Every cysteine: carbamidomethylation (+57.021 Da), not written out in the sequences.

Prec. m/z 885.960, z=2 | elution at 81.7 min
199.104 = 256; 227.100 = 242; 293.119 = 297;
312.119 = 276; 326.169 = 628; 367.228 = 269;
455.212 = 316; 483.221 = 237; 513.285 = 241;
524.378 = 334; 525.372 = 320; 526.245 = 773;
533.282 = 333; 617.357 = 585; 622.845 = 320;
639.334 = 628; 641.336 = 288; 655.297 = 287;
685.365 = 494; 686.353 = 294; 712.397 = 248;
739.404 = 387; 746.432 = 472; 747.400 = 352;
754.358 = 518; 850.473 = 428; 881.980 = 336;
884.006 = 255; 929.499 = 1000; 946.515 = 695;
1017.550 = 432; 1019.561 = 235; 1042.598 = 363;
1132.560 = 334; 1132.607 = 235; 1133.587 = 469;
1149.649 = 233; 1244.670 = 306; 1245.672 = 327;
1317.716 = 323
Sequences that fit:
#1 PEVEALDASLEDLLTR (99%)
Modified residues: none; Calculated mass: 1769.9047 Da; Cleavages seen: 8 of 15; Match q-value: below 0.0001; Protein match: Biogenesis of lysosome-related organelles complex 1 subunit 4 (BLOC1S4, Q9NUP1); Precursor neutral mass: 1769.905 Da; Order not shown by the fragments: P1-E2, S9-E11, D12-R16
Labelled peaks: y_5 = 617.357 | y_8 +SLE = 946.515 | y_9 +A = 1017.550 | y_10 +D = 1132.560 | y_11 +L = 1245.672 | b_2 +PE = 227.100 | b_3 +V = 326.169 | b_4 +E = 455.212 | b_5 +A = 526.245 | b_6 +L = 639.334 | b_7 +D = 754.358 | y_8-NH3 = 929.499 | a_2 = 199.104

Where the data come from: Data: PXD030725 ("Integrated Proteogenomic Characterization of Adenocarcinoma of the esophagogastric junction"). Material from Homo sapiens was analysed. Experimental condition: material: esophagogastric junction tissue. Cleaved with trypsin. The data come from autoflex.